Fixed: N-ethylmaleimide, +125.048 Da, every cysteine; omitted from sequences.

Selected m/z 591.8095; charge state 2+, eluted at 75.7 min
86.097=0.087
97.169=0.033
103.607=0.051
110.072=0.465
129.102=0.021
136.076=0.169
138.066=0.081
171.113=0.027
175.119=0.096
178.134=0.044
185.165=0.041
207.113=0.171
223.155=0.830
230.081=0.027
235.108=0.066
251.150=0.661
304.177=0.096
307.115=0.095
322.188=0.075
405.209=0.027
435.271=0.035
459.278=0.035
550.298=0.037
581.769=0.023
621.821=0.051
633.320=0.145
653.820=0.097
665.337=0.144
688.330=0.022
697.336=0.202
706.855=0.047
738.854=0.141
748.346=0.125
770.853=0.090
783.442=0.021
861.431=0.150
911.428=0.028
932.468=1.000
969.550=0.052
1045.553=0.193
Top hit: HIAIDVETER - 0.99
Monoisotopic mass: 1181.6041 Da
Error: +0.3 ppm
Backbone bonds with an ion: 7 of 9
Measured neutral mass: 1181.604 Da
Stretches of unproven order: V6-E7, T8-E9
Matched peaks: {"L/I immonium": 86.097, "H immonium": 110.072, "y1": 175.119, "a2": 223.155, "b2": 251.150, "b3-H2O": 304.177, "b3": 322.188, "y3": 405.209, "b4": 435.271, "b5": 550.298, "y5": 633.320, "y6": 748.346, "y7": 861.431, "y8": 932.468, "y9": 1045.553}

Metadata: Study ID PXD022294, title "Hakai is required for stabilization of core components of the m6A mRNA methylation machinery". The sample material stems from Drosophila melanogaster. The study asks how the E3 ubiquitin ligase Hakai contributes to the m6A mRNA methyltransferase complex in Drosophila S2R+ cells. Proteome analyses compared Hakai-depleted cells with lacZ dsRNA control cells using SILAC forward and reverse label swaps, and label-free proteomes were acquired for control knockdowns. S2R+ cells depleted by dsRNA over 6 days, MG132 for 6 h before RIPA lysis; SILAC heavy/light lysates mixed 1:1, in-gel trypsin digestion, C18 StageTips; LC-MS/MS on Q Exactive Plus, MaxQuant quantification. The enzyme used for digestion was trypsin. The fragmentation method was HCD, and the measurements were made on Q Exactive Plus.